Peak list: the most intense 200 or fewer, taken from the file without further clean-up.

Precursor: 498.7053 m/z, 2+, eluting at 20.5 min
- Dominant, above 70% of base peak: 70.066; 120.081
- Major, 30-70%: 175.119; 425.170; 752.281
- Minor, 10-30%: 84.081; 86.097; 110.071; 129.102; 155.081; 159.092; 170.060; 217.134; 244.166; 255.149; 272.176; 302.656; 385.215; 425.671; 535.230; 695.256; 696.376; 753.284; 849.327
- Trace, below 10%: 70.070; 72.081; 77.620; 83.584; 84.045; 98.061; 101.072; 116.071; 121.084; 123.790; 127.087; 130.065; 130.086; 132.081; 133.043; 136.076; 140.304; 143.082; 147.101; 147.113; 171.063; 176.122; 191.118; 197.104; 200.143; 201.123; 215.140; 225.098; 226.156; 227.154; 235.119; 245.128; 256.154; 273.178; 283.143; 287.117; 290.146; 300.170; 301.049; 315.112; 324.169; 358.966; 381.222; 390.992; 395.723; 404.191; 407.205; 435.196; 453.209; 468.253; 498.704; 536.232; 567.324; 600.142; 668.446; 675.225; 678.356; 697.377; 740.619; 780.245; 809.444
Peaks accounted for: y1 +R at 175.12, y2 +D at 290.15, y3 +N at 404.19, y4 +M at 535.23, y5 +C[Carbamidomethyl] at 695.26, y6 +G at 752.28, y7 +P at 849.33, y7++ at 425.17, b2 +FP at 245.13, a2 at 217.13, p++ at 498.70, int(PG-CO) at 127.09, int(PG) at 155.08, int(PGC[Carbamidomethyl]) at 315.11, int(PGC[Carbamidomethyl]MND) at 675.23, Imm-P at 70.07, Imm-F at 120.08, Imm-C(cam) at 133.04, Imm-F isotope at 121.08, y1 isotope at 176.12, y7++ isotope at 425.67, y4 isotope at 536.23, y6 isotope at 753.28
Sequence: FPGC[Carbamidomethyl]MNDR (confidence 99%)
Calculated monoisotopic mass: 995.3953 Da | Error: +0.7 ppm | Explained intensity: 53% | Backbone bonds with an ion: 7 of 7 | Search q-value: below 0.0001 | Order not fixed by the main ion series: none

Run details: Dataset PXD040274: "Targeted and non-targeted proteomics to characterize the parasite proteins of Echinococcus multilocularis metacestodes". The sample comes from Echinococcus multilocularis. Peptides were produced with trypsin as the protease. Fragmentation technique: HCD.